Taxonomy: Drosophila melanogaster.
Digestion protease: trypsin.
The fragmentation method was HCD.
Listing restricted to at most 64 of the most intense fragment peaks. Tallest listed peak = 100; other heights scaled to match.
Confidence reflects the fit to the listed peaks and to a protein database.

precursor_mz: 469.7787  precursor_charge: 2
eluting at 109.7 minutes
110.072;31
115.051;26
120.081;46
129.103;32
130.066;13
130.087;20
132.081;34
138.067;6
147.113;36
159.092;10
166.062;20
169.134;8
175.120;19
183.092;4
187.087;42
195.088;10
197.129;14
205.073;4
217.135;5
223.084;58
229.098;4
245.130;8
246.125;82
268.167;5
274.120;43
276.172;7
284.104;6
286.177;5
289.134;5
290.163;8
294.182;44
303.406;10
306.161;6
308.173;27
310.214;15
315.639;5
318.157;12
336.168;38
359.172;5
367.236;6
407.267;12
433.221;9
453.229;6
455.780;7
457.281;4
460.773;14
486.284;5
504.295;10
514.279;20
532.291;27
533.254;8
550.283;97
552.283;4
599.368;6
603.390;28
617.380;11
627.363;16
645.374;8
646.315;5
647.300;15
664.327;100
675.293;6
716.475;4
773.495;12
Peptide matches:
1) [Formyl]-HGLPVIFK, 0.85
Mods: formylation on the N-terminus | Formula: C46H71N11O10 | Calculated mass: 937.5385 Da | Matched intensity: 51% | From protein: Pyruvate carboxylase (Pcb, Q0E9E2) | Species: Drosophila melanogaster
Peak labels: 110.07 is immonium H, 120.08 is immonium F, 129.10 is y1-H2O, 130.09 is y1-NH3, 138.07 is a1, 147.11 is y1, 166.06 is b1, 169.13 is int PV-CO, 195.09 is a2, 197.13 is int PV, 205.07 is b2-H2O, 223.08 is b2, 268.17 is int GLP, 276.17 is y2-H2O, 294.18 is y2, 308.17 is a3, 310.21 is int LPV, 318.16 is b3-H2O, 336.17 is b3, 367.24 is int GLPV, 407.27 is y3, 433.22 is b4, 457.28 is int PVIF, 460.77 is parent-H2O 2+, 504.30 is a5, 514.28 is b5-H2O, 532.29 is b5, 603.39 is y5, 617.38 is a6, 627.36 is b6-H2O, 645.37 is b6, 716.48 is y6, 773.50 is y7